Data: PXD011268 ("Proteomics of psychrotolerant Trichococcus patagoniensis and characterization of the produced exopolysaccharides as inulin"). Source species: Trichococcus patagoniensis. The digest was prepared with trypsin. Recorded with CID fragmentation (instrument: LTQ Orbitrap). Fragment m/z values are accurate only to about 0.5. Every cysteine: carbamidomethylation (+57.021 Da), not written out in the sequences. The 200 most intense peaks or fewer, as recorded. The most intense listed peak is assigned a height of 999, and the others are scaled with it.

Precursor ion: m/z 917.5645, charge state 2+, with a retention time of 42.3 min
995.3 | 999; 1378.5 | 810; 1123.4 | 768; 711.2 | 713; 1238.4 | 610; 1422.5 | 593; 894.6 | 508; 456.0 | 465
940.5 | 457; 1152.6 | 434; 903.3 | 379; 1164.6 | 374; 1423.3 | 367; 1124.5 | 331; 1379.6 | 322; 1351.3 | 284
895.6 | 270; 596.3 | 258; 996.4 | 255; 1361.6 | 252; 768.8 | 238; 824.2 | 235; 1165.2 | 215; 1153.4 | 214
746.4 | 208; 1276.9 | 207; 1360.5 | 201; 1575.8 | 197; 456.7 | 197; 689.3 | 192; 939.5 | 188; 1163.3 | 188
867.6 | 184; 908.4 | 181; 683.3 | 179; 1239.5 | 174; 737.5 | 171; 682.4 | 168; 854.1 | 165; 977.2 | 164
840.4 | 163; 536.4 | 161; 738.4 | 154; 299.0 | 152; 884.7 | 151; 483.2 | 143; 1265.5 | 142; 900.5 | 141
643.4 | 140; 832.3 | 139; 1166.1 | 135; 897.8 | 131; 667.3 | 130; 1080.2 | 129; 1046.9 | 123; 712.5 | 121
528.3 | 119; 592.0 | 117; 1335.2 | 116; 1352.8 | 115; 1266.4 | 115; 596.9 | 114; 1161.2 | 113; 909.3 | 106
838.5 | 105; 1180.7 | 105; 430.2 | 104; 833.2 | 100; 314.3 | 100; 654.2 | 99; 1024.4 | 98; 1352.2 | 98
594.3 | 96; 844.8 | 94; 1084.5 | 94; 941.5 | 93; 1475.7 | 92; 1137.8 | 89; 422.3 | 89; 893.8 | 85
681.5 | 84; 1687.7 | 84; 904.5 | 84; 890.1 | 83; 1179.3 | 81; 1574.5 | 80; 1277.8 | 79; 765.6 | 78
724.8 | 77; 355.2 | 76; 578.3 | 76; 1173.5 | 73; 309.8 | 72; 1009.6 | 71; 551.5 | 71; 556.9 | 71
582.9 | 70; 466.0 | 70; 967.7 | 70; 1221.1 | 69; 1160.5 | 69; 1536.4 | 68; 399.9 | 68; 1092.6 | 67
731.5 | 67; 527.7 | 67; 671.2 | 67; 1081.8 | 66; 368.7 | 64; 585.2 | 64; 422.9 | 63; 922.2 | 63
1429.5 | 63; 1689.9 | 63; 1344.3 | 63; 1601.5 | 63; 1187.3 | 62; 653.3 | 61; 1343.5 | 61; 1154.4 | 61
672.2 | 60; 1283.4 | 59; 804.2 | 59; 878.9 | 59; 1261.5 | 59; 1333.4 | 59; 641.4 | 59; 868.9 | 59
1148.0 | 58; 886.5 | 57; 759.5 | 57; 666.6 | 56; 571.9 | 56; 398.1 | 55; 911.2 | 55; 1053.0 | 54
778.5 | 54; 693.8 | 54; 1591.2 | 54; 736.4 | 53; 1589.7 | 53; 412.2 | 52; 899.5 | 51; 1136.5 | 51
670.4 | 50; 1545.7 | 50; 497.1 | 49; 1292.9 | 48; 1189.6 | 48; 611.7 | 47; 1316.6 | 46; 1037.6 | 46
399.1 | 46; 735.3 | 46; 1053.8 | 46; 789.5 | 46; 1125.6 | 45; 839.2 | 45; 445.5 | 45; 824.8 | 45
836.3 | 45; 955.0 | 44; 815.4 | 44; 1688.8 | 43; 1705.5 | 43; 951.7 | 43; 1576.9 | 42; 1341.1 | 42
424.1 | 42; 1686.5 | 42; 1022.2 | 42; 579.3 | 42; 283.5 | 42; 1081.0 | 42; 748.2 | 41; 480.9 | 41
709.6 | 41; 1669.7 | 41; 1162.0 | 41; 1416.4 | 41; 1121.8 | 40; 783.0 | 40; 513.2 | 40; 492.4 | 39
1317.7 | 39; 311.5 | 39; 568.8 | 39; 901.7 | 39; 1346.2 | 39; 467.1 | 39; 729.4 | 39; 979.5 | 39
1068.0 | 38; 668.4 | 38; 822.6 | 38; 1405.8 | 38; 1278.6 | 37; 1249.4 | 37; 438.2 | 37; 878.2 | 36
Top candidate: VAQIALDKTPDLLPVLK
Confidence in the match: almost certain, 99%
Elemental formula: C85H148N20O24
Backbone bonds with an ion: 14 of 16
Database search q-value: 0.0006
Neutral mass: 1833.114 Da
Order taken from the database: V1-A2, P10-D11
Peak labels: 299.0 is b3, 456.0 is y4, 466.0 is b5-17, 483.2 is b5, 596.3 is b6, 682.4 is y6, 683.3 is a7, 711.2 is b7, 832.3 is y15^2, 839.2 is b8, 894.6 is y8, 895.6 is y8 M+1, 908.4 is parent-18^2, 922.2 is b9-18, 940.5 is b9, 941.5 is b9 M+1, 995.3 is y9, 996.4 is y9 M+1, 1123.4 is y10, 1124.5 is y10 M+1, 1152.6 is b11, 1153.4 is b11 M+1, 1238.4 is y11, 1239.5 is y11 M+1, 1265.5 is b12, 1266.4 is b12 M+1, 1360.5 is b13-18, 1361.6 is b13-17, 1378.5 is b13, 1379.6 is b13 M+1, 1422.5 is y13, 1423.3 is y13 M+1, 1475.7 is b14, 1574.5 is b15, 1669.7 is b16-18, 1687.7 is b16, 1688.8 is b16 M+1